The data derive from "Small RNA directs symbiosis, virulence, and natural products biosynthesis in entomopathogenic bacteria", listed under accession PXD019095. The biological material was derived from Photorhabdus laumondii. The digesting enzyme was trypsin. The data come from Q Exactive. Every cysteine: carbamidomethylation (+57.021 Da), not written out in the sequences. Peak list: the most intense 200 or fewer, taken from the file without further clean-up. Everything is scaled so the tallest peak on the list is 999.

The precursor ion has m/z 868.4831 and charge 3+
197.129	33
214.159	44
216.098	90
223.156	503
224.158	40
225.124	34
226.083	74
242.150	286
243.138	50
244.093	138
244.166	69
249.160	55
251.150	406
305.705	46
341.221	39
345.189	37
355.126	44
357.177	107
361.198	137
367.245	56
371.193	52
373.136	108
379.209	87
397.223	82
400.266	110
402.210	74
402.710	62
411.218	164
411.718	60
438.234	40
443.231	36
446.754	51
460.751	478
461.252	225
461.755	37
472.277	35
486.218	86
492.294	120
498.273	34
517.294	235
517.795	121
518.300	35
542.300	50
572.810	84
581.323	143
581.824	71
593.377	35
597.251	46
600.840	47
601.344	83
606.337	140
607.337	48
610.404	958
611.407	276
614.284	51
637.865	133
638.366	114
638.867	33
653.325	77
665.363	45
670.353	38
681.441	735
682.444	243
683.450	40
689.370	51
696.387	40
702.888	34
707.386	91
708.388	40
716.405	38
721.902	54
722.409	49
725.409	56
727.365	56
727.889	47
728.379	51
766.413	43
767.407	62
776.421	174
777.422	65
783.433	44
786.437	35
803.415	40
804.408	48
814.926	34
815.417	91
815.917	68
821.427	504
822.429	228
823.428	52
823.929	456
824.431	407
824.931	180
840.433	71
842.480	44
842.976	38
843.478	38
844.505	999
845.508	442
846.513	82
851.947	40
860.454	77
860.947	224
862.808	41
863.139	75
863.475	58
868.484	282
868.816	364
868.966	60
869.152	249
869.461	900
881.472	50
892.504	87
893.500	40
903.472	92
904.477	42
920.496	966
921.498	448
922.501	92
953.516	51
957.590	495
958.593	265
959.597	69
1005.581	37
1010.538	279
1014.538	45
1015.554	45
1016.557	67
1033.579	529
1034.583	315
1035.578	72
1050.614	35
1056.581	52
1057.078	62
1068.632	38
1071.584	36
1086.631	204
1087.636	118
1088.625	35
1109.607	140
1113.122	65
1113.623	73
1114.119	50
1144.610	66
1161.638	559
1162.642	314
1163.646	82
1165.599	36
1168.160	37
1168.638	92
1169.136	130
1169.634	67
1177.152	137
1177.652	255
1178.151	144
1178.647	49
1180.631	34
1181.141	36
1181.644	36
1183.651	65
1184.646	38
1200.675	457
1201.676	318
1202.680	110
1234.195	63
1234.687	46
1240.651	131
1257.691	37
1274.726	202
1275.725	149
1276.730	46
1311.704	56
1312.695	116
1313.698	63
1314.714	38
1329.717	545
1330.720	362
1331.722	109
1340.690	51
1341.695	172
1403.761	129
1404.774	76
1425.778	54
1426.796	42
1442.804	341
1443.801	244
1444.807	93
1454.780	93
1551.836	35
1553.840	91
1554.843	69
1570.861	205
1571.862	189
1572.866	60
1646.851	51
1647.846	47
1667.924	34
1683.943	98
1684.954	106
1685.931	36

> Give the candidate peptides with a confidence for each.
* HIQLNTNVLQIENELYAPIRPK	0.99

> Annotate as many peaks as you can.
244.166 y2+
400.266 y3+
610.404 y5+
305.705 y5++
681.441 y6+
341.221 y6++
844.505 y7+
957.590 y8+
1086.631 y9+
1200.675 y10+
600.840 y10++
1329.717 y11+
665.363 y11++
1442.804 y12+
721.902 y12++
1570.861 y13+
1683.943 y14+
842.480 y14++
1056.581 y18++
1113.122 y19++
1177.152 y20++
251.150 b2+
379.209 b3+
492.294 b4+
606.337 b5+
707.386 b6+
821.427 b7+
411.218 b7++
920.496 b8+
460.751 b8++
1033.579 b9+
517.294 b9++
1161.638 b10+
581.323 b10++
1274.726 b11+
637.865 b11++
1403.761 b12+
1646.851 b14+
823.929 b14++
1180.631 b20++
593.377 y5-NH3+
1183.651 y10-NH3+
1311.704 y11-H2O+
1312.695 y11-NH3+
1425.778 y12-NH3+
1553.840 y13-NH3+
1168.638 y20-NH3++
361.198 b3-H2O+
689.370 b6-H2O+
345.189 b6-H2O++
803.415 b7-H2O+
804.408 b7-NH3+
402.210 b7-H2O++
903.472 b8-NH3+
1016.557 b9-NH3+
1144.610 b10-NH3+
572.810 b10-NH3++
1257.691 b11-NH3+
814.926 b14-H2O++
815.417 b14-NH3++
223.156 a2+
892.504 a8+
1005.581 a9+
862.808 parent-NH3+++
868.484 parent+++
214.159 int. IQ-CO
216.098 int. NT
225.124 int. IE-H2O
226.083 int. EN-H2O
242.150 int. IQ
243.138 int. IE
244.093 int. EN
355.126 int. ENE-H2O
357.177 int. IEN
367.245 int. PIR
371.193 int. QIE
373.136 int. ENE
443.231 int. LNTN
486.218 int. IENE
224.158 a2+ M+1
402.710 b7-H2O++ M+1
411.718 b7++ M+1
461.252 b8++ M+1
461.755 b8++ M+2
517.795 b9++ M+1
518.300 b9++ M+2
581.824 b10++ M+1
607.337 b5+ M+1
611.407 y5+ M+1
638.366 b11++ M+1
638.867 b11++ M+2
682.444 y6+ M+1
683.450 y6+ M+2
708.388 b6+ M+1
722.409 y12++ M+1
815.917 b14-NH3++ M+1
822.429 b7+ M+1
823.428 b7+ M+2
824.431 b14++ M+1
824.931 b14++ M+2
842.976 y14++ M+1
843.478 y14++ M+2
845.508 y7+ M+1
846.513 y7+ M+2
863.139 parent-NH3+++ M+1
863.475 parent-NH3+++ M+2
868.816 parent+++ M+1
869.152 parent+++ M+2
893.500 a8+ M+1
904.477 b8-NH3+ M+1
921.498 b8+ M+1
922.501 b8+ M+2
958.593 y8+ M+1
959.597 y8+ M+2
1034.583 b9+ M+1
1035.578 b9+ M+2
1057.078 y18++ M+1
1087.636 y9+ M+1
1088.625 y9+ M+2
1113.623 y19++ M+1
1114.119 y19++ M+2
1162.642 b10+ M+1
1163.646 b10+ M+2
1169.136 y20-NH3++ M+1
1169.634 y20-NH3++ M+2
1177.652 y20++ M+1
1178.151 y20++ M+2
1178.647 y20++ M+3
1181.141 b20++ M+1
1181.644 b20++ M+2
1184.646 y10-NH3+ M+1
1201.676 y10+ M+1
1202.680 y10+ M+2
1275.725 b11+ M+1
1276.730 b11+ M+2
1313.698 y11-NH3+ M+1
1314.714 y11-NH3+ M+2
1330.720 y11+ M+1
1331.722 y11+ M+2
1404.774 b12+ M+1
1426.796 y12-NH3+ M+1
1443.801 y12+ M+1
1444.807 y12+ M+2
1554.843 y13-NH3+ M+1
1571.862 y13+ M+1
1572.866 y13+ M+2
1647.846 b14+ M+1
1684.954 y14+ M+1
1685.931 y14+ M+2
Another precursor seems to contribute: WPLTMVGLDLTHQAR (2+), giving b3+ 397.223, b4+ 498.273, y6+ 725.409, b6+ 728.379, y7+ 840.433, y8+ 953.516, y9+ 1010.538, y10+ 1109.607, y11+ 1240.651, y12+ 1341.695, y13+ 1454.780, y14+ 1551.836